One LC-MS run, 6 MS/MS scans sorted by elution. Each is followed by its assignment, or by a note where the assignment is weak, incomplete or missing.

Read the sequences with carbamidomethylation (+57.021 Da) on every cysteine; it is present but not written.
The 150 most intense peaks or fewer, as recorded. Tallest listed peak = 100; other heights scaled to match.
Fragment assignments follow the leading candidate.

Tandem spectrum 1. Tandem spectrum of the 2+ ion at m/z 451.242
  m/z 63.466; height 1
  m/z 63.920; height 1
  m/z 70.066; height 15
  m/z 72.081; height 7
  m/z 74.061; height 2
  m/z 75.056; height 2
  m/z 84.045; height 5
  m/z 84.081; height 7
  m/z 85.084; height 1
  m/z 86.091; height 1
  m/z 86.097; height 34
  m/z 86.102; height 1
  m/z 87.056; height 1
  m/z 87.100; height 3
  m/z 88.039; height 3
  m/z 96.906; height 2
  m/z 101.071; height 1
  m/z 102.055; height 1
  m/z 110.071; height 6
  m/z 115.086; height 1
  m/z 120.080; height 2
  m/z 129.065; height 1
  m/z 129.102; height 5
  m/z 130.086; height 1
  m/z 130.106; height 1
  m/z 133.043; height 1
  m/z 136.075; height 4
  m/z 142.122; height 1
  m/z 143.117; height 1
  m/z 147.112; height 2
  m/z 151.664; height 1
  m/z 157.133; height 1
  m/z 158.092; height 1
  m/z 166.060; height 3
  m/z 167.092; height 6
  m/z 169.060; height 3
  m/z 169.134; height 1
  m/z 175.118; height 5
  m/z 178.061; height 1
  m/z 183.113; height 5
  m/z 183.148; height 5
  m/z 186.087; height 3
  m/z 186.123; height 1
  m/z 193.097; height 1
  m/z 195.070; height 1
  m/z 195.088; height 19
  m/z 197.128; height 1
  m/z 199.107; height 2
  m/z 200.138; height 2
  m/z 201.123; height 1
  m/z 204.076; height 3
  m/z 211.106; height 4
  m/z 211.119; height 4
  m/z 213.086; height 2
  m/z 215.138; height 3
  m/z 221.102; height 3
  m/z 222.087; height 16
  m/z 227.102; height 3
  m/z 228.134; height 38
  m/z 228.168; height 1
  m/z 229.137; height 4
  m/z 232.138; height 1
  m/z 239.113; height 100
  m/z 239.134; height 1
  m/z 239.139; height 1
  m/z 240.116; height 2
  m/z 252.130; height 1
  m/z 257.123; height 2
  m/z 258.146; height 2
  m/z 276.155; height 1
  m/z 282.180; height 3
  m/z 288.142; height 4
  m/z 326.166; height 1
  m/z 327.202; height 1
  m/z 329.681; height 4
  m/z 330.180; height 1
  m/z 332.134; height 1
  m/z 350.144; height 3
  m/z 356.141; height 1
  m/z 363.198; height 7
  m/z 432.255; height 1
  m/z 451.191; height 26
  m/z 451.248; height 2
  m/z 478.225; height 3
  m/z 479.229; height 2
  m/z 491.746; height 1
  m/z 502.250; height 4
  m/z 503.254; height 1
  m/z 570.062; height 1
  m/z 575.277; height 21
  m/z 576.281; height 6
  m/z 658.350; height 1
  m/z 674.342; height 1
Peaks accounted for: 175.118 y1, 363.198 y3, 478.225 y4, 575.277 y5, 288.142 y5^2, 674.342 y6, 228.134 b2, 327.202 b3, 158.092 y1-17, 211.106 b2-17, 200.138 a2, 70.066 imm(P), 72.081 imm(V), 74.061 imm(T), 86.097 imm(L/I), 87.056 imm(N), 88.039 imm(D), 87.100 imm(L/I) M+1, 229.137 b2 M+1, 479.229 y4 M+1, 576.281 y5 M+1
Candidate sequences:
* LNVPDSTR 75%
* something else 25%

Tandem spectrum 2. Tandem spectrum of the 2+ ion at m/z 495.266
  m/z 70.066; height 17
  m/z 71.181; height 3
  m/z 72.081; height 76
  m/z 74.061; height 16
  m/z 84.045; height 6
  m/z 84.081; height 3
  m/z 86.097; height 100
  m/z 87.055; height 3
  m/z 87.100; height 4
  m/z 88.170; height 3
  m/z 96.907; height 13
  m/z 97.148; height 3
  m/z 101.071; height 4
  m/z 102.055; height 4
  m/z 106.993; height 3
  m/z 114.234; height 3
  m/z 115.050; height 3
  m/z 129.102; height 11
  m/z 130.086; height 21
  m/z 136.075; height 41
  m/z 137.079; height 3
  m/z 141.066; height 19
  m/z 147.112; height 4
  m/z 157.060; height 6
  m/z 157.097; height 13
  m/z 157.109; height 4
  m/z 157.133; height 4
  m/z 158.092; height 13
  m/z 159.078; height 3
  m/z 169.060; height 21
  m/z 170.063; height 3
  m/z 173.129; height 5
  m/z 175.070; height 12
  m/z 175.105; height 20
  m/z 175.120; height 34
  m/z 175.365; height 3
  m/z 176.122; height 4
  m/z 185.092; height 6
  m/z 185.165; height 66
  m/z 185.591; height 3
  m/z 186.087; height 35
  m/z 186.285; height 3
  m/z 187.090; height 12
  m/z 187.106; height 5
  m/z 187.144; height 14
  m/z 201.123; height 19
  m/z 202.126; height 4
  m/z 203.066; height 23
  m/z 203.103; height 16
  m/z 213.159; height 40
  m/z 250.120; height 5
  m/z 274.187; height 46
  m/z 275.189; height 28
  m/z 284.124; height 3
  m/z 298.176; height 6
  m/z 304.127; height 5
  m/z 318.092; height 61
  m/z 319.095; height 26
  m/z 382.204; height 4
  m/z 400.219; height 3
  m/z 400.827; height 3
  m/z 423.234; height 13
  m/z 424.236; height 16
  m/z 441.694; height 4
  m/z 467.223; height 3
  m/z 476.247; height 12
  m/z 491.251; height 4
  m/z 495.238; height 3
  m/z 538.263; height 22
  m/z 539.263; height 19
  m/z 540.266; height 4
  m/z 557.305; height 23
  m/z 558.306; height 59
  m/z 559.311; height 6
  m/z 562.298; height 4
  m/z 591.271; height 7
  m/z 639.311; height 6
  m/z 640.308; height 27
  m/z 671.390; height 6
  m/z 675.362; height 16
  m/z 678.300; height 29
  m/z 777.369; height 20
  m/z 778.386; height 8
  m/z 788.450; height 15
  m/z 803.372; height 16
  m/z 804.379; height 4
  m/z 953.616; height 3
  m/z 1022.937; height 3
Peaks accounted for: 175.120 y1, 476.247 y4, 591.271 y5, 678.300 y6, 777.369 y7, 213.159 b2, 157.109 y1-18, 158.092 y1-17, 185.165 a2, 72.081 imm(V), 86.097 imm(L/I), 87.100 imm(L/I) M+1, 176.122 y1 M+1
Candidate sequences:
* VLVSDSVDR 75%
* something else 25%

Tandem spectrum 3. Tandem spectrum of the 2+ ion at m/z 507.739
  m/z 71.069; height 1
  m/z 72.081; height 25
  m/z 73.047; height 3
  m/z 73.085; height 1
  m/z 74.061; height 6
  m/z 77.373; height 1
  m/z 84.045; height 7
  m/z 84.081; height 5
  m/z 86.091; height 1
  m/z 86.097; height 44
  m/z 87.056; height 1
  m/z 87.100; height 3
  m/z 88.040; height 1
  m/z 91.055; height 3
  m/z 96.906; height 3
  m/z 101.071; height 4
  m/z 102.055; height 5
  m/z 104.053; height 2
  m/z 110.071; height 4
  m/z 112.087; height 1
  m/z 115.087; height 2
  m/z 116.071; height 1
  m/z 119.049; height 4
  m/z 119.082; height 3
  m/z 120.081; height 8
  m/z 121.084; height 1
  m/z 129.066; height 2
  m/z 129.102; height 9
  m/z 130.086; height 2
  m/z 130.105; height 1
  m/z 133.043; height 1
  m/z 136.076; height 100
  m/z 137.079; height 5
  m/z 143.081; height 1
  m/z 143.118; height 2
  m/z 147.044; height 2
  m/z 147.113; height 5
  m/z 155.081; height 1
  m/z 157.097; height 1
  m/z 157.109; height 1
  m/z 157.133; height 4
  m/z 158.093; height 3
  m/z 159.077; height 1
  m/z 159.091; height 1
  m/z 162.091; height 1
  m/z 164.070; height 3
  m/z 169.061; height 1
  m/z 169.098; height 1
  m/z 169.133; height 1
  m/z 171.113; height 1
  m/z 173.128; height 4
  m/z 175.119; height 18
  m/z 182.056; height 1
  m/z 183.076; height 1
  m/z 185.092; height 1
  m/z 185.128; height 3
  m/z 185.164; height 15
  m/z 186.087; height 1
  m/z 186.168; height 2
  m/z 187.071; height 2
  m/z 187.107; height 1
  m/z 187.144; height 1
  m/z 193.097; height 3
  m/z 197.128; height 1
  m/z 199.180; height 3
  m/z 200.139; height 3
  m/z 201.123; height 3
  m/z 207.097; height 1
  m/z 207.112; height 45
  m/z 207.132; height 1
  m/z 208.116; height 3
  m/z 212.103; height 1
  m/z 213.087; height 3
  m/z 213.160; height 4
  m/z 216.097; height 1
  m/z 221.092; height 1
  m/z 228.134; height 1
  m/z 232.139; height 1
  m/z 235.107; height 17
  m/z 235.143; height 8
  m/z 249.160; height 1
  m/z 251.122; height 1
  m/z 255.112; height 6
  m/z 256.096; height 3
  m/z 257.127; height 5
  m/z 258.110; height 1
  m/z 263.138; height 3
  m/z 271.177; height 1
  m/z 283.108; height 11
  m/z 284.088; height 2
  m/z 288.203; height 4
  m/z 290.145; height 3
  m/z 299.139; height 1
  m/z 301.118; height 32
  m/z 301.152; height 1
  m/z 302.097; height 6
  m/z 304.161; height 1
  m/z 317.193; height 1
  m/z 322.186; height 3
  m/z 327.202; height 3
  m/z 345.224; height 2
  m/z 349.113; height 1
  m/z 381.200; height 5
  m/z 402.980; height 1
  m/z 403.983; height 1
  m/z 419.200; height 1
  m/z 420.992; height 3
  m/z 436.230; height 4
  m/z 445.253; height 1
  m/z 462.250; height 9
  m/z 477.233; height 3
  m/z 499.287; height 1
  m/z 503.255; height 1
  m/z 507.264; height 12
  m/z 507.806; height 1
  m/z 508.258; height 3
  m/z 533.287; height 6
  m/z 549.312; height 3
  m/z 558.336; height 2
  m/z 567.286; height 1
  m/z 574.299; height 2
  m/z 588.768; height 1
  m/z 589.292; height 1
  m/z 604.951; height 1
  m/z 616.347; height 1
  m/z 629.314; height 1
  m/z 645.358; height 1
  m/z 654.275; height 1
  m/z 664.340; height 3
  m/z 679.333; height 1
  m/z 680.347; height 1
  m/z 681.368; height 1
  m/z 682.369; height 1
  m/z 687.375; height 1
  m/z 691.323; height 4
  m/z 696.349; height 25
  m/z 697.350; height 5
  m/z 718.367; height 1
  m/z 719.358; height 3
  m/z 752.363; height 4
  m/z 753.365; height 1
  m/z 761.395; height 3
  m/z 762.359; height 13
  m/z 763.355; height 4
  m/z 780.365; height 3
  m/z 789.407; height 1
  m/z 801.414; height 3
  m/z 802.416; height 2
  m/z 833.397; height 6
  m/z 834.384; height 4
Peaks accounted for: none made
Candidate sequences: none found

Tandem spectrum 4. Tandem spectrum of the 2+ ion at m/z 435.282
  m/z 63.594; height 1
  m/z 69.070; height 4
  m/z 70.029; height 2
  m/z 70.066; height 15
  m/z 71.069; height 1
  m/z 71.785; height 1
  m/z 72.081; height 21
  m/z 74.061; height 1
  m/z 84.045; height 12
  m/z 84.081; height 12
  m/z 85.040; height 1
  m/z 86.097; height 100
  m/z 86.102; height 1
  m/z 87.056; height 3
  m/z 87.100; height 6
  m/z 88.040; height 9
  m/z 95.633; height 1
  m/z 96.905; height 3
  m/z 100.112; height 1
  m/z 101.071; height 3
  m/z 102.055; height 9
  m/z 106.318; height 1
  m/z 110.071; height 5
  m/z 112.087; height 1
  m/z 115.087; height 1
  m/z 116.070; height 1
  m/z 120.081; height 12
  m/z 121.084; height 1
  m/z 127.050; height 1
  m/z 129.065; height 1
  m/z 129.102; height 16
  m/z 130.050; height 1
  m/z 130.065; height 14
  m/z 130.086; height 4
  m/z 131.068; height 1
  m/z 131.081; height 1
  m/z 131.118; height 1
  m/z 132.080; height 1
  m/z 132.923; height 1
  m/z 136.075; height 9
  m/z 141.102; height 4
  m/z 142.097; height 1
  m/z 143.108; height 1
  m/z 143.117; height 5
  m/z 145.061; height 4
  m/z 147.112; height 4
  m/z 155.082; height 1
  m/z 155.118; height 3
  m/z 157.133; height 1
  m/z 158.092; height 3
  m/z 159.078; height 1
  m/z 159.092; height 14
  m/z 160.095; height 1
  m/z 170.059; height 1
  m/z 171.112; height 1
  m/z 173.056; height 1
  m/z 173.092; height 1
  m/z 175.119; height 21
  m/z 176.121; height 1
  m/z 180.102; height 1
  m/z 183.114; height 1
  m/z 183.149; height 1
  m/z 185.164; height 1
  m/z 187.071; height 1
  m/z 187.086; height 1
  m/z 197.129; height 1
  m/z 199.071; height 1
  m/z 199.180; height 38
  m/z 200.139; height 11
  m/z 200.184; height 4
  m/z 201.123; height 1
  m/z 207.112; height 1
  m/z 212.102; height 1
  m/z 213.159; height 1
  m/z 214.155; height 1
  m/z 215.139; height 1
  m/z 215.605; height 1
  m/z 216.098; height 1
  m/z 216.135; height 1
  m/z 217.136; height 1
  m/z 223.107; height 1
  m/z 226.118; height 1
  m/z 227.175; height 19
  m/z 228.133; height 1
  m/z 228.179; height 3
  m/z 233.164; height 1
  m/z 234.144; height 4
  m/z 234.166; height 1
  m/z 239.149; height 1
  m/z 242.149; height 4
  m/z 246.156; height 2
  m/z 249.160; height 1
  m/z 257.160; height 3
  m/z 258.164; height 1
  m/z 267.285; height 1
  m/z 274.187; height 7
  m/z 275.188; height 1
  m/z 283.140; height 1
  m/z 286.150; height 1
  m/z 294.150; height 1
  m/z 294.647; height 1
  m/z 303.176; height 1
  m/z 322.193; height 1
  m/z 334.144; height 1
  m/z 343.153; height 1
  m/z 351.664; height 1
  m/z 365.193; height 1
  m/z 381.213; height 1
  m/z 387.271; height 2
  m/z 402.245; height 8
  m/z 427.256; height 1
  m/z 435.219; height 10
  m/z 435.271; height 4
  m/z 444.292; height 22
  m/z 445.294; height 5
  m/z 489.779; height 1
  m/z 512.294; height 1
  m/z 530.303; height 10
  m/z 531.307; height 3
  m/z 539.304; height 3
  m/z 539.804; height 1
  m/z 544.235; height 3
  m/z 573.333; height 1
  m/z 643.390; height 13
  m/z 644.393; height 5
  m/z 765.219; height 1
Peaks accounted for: 175.119 y1, 303.176 y2, 402.245 y3, 530.303 y4, 643.390 y5, 227.175 b2, 158.092 y1-17, 286.150 y2-17, 512.294 y4-18, 199.180 a2, 200.139 QV-28 internal, 214.155 LQ-28 internal, 228.133 QV internal, 242.149 LQ internal, 72.081 imm(V), 84.045 imm(Q-17), 86.097 imm(L/I), 101.071 imm(Q), 112.087 imm(R-17), 87.100 imm(L/I) M+1, 176.121 y1 M+1, 200.184 a2 M+1, 228.179 b2 M+1, 531.307 y4 M+1, 644.393 y5 M+1
Candidate sequences:
* ILLQVQR 80%
* something else 20%

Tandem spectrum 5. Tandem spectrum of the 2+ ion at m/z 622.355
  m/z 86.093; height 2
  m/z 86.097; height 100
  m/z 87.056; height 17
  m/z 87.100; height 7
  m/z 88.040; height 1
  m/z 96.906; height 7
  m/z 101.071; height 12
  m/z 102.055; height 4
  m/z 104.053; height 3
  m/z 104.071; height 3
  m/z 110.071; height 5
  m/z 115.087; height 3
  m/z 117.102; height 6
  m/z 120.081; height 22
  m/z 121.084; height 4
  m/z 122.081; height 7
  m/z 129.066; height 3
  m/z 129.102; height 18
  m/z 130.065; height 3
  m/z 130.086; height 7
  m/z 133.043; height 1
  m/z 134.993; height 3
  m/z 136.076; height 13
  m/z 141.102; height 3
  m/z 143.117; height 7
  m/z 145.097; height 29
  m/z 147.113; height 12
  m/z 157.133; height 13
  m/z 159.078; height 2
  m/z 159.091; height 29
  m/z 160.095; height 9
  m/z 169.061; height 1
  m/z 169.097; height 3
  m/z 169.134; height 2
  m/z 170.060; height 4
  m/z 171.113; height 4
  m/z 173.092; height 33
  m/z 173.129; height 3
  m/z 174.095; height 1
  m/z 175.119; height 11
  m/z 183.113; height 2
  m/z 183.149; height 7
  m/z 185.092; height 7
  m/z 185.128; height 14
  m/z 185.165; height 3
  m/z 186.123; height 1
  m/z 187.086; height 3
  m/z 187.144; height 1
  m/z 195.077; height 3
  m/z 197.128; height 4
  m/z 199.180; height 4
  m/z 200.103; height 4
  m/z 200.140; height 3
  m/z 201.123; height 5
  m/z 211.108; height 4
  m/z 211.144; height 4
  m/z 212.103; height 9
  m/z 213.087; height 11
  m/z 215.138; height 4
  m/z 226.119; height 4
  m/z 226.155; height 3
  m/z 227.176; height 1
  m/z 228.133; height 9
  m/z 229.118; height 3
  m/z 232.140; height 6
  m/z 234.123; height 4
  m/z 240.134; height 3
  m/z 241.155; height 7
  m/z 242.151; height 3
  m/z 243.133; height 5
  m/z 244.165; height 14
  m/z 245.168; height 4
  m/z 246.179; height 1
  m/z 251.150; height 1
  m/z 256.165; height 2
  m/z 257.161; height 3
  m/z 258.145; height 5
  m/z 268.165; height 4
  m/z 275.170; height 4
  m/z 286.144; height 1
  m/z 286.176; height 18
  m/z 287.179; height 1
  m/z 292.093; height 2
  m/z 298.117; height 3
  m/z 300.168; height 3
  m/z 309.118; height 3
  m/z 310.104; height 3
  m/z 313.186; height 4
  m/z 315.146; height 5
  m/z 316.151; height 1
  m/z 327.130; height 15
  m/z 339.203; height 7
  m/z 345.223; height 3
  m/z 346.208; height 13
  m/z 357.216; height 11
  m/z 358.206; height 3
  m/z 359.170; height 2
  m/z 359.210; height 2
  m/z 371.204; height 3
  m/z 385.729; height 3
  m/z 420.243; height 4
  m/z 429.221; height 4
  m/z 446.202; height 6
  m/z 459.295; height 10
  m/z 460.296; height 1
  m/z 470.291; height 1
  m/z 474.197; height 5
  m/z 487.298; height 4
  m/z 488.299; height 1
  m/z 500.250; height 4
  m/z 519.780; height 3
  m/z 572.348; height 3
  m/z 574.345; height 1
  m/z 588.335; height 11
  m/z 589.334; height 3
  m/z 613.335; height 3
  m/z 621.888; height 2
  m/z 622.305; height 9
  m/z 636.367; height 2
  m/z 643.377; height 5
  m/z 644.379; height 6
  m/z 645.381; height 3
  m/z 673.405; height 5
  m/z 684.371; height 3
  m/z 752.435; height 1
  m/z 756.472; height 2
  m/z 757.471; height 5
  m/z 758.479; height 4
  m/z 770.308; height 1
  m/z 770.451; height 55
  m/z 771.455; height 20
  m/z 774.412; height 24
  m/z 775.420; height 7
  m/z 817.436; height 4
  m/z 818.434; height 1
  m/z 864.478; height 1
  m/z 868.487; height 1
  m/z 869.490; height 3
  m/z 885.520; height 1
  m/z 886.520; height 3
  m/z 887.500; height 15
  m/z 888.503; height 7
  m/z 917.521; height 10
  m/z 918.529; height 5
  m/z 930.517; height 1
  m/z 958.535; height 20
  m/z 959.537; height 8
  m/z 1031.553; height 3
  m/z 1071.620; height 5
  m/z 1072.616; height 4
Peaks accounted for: none made
Candidate sequences: unknown

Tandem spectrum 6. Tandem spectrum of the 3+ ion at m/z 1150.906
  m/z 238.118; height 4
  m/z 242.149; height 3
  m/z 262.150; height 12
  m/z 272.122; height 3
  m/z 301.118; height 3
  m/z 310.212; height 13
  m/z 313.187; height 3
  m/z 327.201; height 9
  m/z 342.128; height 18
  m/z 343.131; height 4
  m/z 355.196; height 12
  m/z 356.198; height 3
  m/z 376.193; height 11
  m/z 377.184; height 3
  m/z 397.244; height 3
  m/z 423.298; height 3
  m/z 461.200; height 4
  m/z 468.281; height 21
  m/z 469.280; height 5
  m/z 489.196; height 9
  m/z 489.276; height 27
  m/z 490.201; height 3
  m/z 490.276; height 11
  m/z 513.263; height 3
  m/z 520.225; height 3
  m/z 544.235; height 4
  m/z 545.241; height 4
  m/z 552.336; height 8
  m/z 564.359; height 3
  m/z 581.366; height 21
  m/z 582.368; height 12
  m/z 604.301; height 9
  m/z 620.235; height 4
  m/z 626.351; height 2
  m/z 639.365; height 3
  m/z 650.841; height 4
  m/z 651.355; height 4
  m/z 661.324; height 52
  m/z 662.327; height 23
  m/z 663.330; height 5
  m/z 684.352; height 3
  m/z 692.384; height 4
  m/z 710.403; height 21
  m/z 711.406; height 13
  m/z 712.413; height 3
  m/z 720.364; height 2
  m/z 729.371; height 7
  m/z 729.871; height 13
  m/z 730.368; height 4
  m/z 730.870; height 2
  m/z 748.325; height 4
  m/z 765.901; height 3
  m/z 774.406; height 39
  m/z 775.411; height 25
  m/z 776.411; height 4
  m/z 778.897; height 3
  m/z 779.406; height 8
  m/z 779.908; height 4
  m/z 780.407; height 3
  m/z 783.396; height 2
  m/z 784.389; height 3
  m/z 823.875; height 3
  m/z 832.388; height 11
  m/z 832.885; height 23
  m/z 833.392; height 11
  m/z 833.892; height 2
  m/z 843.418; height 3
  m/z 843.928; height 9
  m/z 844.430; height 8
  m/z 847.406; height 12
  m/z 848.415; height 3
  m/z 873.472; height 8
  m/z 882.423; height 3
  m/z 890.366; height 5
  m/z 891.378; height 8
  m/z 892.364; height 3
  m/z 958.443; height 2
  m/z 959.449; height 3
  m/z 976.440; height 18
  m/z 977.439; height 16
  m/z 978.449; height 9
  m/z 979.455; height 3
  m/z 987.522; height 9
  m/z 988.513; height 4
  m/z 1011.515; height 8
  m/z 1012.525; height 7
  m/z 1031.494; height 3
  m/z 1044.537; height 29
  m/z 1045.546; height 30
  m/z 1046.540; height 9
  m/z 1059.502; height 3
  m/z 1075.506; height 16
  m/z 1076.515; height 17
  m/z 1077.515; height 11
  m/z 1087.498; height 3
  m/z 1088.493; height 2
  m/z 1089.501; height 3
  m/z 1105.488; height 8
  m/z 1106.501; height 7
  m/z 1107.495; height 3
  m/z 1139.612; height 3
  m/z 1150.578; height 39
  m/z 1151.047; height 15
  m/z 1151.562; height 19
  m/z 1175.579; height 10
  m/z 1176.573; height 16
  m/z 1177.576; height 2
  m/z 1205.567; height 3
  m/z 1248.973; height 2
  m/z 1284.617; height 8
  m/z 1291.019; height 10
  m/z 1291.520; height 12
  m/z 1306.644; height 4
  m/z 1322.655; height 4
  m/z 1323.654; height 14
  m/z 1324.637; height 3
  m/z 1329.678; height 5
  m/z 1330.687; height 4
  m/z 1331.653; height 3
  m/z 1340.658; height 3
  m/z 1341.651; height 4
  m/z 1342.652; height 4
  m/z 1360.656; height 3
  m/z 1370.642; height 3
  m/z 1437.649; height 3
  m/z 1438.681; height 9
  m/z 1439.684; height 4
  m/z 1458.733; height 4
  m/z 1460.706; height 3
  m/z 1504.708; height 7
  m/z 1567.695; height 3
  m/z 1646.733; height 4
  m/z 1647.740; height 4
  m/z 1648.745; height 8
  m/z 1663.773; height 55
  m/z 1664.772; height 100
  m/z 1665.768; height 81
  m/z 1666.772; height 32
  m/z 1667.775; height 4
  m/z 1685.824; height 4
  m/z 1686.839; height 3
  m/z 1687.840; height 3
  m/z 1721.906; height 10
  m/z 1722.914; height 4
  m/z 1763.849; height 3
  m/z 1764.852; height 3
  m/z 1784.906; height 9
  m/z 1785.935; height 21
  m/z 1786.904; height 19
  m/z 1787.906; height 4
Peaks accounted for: none made
Candidate sequences: no reliable match

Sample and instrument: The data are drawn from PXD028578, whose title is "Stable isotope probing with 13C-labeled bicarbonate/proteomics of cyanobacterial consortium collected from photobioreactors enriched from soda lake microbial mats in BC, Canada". Digest: trypsin. Fragmentation by HCD; spectra measured on Q Exactive.